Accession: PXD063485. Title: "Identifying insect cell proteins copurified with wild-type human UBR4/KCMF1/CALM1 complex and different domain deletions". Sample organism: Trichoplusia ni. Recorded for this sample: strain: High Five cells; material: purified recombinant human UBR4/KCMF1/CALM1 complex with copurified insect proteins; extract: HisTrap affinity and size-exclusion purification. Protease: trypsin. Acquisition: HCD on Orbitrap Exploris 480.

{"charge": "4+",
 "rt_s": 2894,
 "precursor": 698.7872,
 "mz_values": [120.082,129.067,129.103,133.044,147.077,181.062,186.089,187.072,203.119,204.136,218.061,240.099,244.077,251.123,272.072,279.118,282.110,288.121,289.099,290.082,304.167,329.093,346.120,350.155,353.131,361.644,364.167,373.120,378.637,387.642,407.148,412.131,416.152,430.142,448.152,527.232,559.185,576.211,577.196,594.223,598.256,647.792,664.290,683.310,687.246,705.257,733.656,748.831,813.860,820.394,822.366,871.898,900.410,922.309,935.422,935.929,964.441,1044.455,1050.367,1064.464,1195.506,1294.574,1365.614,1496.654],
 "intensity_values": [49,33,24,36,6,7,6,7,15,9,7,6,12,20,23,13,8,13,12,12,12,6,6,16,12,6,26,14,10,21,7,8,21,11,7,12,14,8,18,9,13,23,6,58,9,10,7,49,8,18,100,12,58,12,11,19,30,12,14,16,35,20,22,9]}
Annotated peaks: 204.14 is y2 +GK | 364.17 is y3 +C[Carbamidomethyl] | 527.23 is y4 +Y | 664.29 is y5 +H | 820.39 is y6 +R | 935.42 is y7 +D | 1064.46 is y8 +E | 1195.51 is y9 +M | 598.26 is y9(2+) | 1294.57 is y10 +V | 647.79 is y10(2+) | 1365.61 is y11 +A | 683.31 is y11(2+) | 1496.65 is y12 +M | 748.83 is y12(2+) | 822.37 is y13(2+) +F | 871.90 is y14(2+) +V | 900.41 is y15(2+) +G | 935.93 is y16(2+) +A | 964.44 is y17(2+) +G | 1044.46 is y18(2+) +C[Carbamidomethyl] | 290.08 is b2 +EC[Carbamidomethyl] | 448.15 is b4 +TG | 577.20 is b5 +E | 705.26 is b6 +Q | 922.31 is b8 +C[Carbamidomethyl]G | 1050.37 is b10 +AG | 129.10 is y1-H2O | 272.07 is b2-H2O | 373.12 is b3-H2O | 430.14 is b4-H2O | 559.19 is b5-H2O | 687.25 is b6-H2O | 129.07 is internal GA | 186.09 is internal GAG | 187.07 is internal GE | 218.06 is internal C[Carbamidomethyl]G | 251.12 is internal FM-CO | 279.12 is internal FM | 288.12 is internal TGE | 289.10 is internal QC[Carbamidomethyl] | 304.17 is internal GVF | 346.12 is internal QC[Carbamidomethyl]G | 350.16 is internal FMA | 120.08 is F immonium | 133.04 is C(cam) immonium
Sequence: EC[Carbamidomethyl]TGEQC[Carbamidomethyl]GAGVFMAVMEDRHYC[Carbamidomethyl]GK
Reliability: 99%
Modifications: carbamidomethylation on C2, carbamidomethylation on C7 and carbamidomethylation on C22
Molecular formula: C113H174N34O39S5
Precursor mass error: -3.0 ppm
Matched intensity: 85%
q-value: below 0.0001
From protein: Ubiquitin-ribosomal protein eS31 fusion protein (LOC113506374, A0A7E5WXJ8)
Protein's organism: Trichoplusia ni
Order not shown by the fragments: E1-C2, T3-G4, G23-K24